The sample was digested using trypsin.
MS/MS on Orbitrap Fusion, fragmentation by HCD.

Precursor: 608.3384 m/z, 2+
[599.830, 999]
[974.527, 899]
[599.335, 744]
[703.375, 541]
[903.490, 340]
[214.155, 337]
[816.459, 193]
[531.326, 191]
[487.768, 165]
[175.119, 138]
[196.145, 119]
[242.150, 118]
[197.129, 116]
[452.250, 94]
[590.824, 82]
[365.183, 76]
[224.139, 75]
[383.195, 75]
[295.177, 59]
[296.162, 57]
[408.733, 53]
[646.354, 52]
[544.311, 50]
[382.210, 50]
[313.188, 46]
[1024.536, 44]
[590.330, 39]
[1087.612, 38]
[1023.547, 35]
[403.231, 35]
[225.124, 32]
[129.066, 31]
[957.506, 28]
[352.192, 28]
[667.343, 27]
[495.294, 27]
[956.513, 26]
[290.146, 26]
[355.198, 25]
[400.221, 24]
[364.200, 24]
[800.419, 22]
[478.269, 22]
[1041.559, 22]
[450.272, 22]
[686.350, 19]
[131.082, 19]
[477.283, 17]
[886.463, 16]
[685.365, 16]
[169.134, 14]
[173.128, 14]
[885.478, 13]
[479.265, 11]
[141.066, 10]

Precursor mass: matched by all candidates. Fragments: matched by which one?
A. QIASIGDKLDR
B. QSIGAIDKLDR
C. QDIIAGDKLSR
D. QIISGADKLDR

Final answer: A, QIASIGDKLDR. b and y ions matched in the spectrum: 19 for A, 9 for B, 4 for C and 12 for D.

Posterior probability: 99%
Identified fragments:
175.119 → y1
214.155 → a2
224.139 → b2-H2O
225.124 → b2-NH3
242.150 → b2
290.146 → y2
295.177 → b3-H2O
296.162 → b3-NH3
313.188 → b3
352.192 → y6++
382.210 → b4-H2O
383.195 → b4-NH3
400.221 → b4
403.231 → y3
408.733 → y7++
452.250 → y8++
487.768 → y9++
495.294 → b5-H2O
531.326 → y4
544.311 → y10++
599.335 → prec-H2O++
599.830 → prec-NH3++
646.354 → y5
667.343 → b7-H2O
686.350 → y6-NH3
703.375 → y6
816.459 → y7
885.478 → y8-H2O
886.463 → y8-NH3
903.490 → y8
956.513 → y9-H2O
957.506 → y9-NH3
974.527 → y9
1023.547 → b10-H2O
1024.536 → b10-NH3
1041.559 → b10
1087.612 → y10